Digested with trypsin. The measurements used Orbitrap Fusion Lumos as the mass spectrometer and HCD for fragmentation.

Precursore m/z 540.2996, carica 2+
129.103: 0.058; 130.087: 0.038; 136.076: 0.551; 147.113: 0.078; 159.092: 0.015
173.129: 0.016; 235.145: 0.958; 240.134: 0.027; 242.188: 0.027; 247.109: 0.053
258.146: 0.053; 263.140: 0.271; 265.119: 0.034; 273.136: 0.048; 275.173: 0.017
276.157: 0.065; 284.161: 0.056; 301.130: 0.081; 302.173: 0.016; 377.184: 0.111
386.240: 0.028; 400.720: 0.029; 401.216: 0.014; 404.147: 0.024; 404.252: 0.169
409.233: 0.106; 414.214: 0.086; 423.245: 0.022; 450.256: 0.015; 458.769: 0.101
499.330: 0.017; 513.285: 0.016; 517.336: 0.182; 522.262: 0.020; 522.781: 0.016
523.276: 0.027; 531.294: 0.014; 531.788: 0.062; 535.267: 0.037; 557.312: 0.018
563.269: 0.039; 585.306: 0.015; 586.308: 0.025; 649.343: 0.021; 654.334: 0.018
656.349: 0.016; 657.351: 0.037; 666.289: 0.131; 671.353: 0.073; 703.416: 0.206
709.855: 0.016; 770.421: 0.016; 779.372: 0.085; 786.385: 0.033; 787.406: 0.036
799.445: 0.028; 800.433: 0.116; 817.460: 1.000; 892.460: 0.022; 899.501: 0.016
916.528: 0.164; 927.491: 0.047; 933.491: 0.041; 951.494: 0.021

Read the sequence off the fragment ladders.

The precursor at m/z 540.2996 with charge 2+ has a neutral mass of 1078.585 Da.

y series read C-terminus first; origin at water plus a proton (19.018):
y1 147.113: +128.095 = K
y2 276.157: +129.044 = E
y3 404.252: +128.095 = K
y4 517.336: +113.084 = L/I
y5 703.416: +186.080 = W
y6 817.460: +114.044 = N
y7 916.528: +99.068 = V
Beyond the last y ion, up to the whole peptide (MH+): 163.06 = Y

b ions in order from the N-terminus, measured from a proton (1.007):
b2 263.140: +262.133 = tentatively V + Y, order unknown
b3 377.184: +114.044 = N
b4 563.269: +186.085 = W
b(n) 933.491: +370.222 = unidentified residues
Going from the last b ion to the whole peptide (MH+ minus water): 128.09 = K

matched_peptide = YVNWIKEK; calculated_mass = 1078.581 Da. The mass differences alone cannot distinguish L from I.

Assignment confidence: 0.99
Ion assignments:
- y_1-H2O, 129.10
- y_1-NH3, 130.09
- imm. Y, 136.08
- y_1, 147.11
- imm. W, 159.09
- a_2, 235.15
- IK internal, 242.19
- y_2-H2O, 258.15
- b_2, 263.14
- NW-CO internal, 273.14
- y_2, 276.16
- NW internal, 301.13
- b_3, 377.18
- y_3-H2O, 386.24
- y_6-NH3++, 400.72
- y_3, 404.25
- y_6++, 409.23
- NWI internal, 414.21
- y_7-NH3++, 450.26
- y_7++, 458.77
- y_4-H2O, 499.33
- VNWI internal, 513.29
- y_4, 517.34
- prec-H2O++, 531.29
- prec-NH3++, 531.79
- a_4, 535.27
- WIKE internal, 557.31
- b_4, 563.27
- y_5, 703.42
- y_6-H2O, 799.45
- y_6-NH3, 800.43
- y_6, 817.46
- y_7-NH3, 899.50
- y_7, 916.53
- b_7, 933.49